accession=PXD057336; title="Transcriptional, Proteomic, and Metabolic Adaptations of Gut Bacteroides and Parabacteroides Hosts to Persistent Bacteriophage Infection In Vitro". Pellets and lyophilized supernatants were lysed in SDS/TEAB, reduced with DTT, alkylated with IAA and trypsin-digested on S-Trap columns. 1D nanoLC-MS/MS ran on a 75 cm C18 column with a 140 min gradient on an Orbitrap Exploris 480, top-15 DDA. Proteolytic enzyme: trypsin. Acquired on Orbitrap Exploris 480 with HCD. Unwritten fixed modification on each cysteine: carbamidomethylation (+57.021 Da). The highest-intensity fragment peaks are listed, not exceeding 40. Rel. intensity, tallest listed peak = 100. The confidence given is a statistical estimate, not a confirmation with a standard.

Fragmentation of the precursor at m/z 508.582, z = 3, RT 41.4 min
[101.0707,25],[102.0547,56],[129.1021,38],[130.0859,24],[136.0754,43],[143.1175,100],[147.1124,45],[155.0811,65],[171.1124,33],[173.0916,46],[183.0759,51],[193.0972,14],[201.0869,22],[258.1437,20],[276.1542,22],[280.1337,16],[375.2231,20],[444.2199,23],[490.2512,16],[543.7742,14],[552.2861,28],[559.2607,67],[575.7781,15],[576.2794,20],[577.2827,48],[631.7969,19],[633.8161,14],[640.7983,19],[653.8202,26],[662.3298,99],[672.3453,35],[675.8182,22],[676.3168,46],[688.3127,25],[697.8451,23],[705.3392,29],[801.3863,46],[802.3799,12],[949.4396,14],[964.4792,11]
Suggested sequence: EAGYRLEQSDVEK
Reliability: confident
Modifications: none | Chemical formula: C64H102N18O25 | Monoisotopic mass: 1522.7264 Da | Backbone bonds with an ion: 9 of 12 | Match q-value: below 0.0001 | Precursor neutral mass: 1522.724 Da
Labelled peaks: 147.1124 is y1, 276.1542 is y2, 375.2231 is y3, 490.2512 is y4, 705.3392 is y6, 552.2861 is y9^2, 633.8161 is y10^2, 662.3298 is y11^2, 697.8451 is y12^2, 201.0869 is b2, 129.1021 is y1-H2O, 130.0859 is y1-NH3, 258.1437 is y2-H2O, 688.3127 is y6-NH3, 543.7742 is y9-NH3^2, 653.8202 is y11-NH3^2, 183.0759 is b2-H2O, 559.2607 is b5-H2O, 280.1337 is b5-H2O^2, 672.3453 is b6-H2O, 801.3863 is b7-H2O, 802.3799 is b7-NH3, 102.0547 is a1, 173.0916 is a2, 101.0707 is imm(Q), 136.0754 is imm(Y)